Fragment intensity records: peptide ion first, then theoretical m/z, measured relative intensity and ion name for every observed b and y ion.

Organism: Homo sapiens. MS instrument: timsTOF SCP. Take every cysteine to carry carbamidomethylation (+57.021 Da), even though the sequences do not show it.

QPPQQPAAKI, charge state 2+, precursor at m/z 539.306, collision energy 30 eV
<pre>
226.119/50 b2+
260.197/38 y2+
323.171/60 b3+
331.234/56 y3+
402.271/38 y4+
451.230/88 b4+
499.324/98 y5+
579.289/36 b5+
627.382/45 y6+
747.378/44 b7+
755.441/32 y7+
818.416/37 b8+
852.494/100 y8+
949.547/51 y9+
</pre>

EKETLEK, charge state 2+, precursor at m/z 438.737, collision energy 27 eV
<pre>
258.145/59 b2+
276.155/100 y2+
389.239/85 y3+
488.235/54 b4+
601.319/88 b5+
619.330/88 y5+
730.362/80 b6+
</pre>

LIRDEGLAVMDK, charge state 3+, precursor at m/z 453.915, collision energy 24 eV
<pre>
249.655/63 b4++
262.140/69 y2+
393.180/69 y3+
492.249/31 y4+
498.303/21 b4+
563.286/100 y5+
567.285/51 y10++
607.316/79 b11++
623.827/58 y11++
627.346/37 b5+
676.370/60 y6+
684.367/48 b6+
733.391/67 y7+
797.452/46 b7+
868.489/29 b8+
967.557/22 b9+
</pre>